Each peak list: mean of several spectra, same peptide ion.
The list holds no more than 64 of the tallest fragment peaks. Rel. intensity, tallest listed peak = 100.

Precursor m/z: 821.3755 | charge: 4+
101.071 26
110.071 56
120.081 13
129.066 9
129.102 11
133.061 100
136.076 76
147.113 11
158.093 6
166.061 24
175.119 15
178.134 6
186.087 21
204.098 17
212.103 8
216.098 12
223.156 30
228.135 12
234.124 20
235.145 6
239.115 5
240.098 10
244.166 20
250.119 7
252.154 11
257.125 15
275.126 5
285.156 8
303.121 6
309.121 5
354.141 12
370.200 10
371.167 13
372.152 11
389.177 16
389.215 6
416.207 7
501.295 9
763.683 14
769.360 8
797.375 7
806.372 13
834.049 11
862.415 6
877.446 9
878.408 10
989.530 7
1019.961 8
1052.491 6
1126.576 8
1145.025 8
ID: LHHIM[Oxidation]LDIHHAC[Carbamidomethyl]VEHGGEGEQTNYVQGAN - 90%
Modified residues: oxidation on M5 and carbamidomethylation on C12
Elemental formula: C138H208N44O46S2
Monoisotopic mass: 3281.4731 Da
Matched intensity: 66%
Backbone bonds with an ion: 9 of 28
Taxon: Escherichia coli
Order not fixed by the main ion series: L1-I4, M5-I8, H10-V13, E14-E20, T22-V25, Q26-G27
Fragment assignments:
y1+ 133.061
y2+ 204.098
y4+ 389.177
b4+ 501.295
b8+ 989.530
b9+ 1126.576
b13++ 797.375
b20++ 1145.025
b20+++ 763.683
b21+++ 806.372
y2-H2O+ 186.087
y4-H2O+ 371.167
y4-NH3+ 372.152
b3-H2O+ 370.200
a2+ 223.156
internal GA 129.066
internal TN 216.098
internal VQ 228.135
internal QGA 257.125
internal HH 275.126
internal VQG 285.156
immonium Q 101.071
immonium H 110.071
immonium Y 136.076

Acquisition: The specimen is from Escherichia coli. The data were collected using HCD fragmentation.